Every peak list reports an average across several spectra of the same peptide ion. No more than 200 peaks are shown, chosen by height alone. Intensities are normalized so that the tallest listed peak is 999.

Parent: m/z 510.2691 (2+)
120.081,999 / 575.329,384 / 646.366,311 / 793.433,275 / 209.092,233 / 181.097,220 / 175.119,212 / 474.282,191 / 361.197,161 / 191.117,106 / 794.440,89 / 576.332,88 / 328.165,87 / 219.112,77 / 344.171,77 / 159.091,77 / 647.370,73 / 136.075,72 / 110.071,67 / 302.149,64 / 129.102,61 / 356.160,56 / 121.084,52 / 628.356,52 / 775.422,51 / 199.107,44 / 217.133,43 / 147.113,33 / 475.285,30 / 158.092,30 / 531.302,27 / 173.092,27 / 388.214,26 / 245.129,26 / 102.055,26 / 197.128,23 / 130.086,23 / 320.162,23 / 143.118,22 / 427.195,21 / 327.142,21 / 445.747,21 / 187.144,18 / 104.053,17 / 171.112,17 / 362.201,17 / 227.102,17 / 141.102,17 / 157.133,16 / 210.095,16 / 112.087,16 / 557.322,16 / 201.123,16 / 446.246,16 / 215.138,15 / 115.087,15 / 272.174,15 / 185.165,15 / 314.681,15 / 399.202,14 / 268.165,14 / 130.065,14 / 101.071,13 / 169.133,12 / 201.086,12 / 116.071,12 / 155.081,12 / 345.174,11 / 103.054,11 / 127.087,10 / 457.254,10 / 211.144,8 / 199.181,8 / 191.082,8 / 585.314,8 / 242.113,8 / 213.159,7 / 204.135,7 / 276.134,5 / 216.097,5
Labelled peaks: 175.12 is y1, 361.20 is y2, 474.28 is y3, 575.33 is y4, 646.37 is y5, 793.43 is y6, 445.75 is y7++, 227.10 is b2, 158.09 is y1-NH3, 344.17 is y2-NH3, 457.25 is y3-NH3, 557.32 is y4-H2O, 628.36 is y5-H2O, 314.68 is y5-H2O++, 775.42 is y6-H2O, 388.21 is y6-H2O++, 209.09 is b2-H2O, 356.16 is b3-H2O, 427.20 is b4-H2O, 102.06 is a1, 199.11 is a2, 155.08 is internal AT-H2O, 173.09 is internal AT, 187.14 is internal TL-CO, 191.12 is internal FA-CO, 197.13 is internal TL-H2O, 215.14 is internal TL, 217.13 is internal PF-CO, 219.11 is internal FA, 245.13 is internal PF, 302.15 is internal FAT-H2O, 320.16 is internal FAT, 112.09 is R-NH3 immonium, 120.08 is F immonium, 159.09 is W immonium, 121.08 is F immonium isotope, 210.10 is b2-H2O isotope, 345.17 is y2-NH3 isotope, 362.20 is y2 isotope, 446.25 is y7++ isotope, 475.29 is y3 isotope, 576.33 is y4 isotope, 647.37 is y5 isotope, 794.44 is y6 isotope
Peptide: EPFATLWR (0.99)
Modified residues: none | Monoisotopic mass: 1018.5236 Da | Explained intensity: 82% | Bonds covered: 7 of 7 | Order not fixed by the main ion series: none

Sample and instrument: The sample was sourced from Escherichia coli. Ions fragmented via HCD.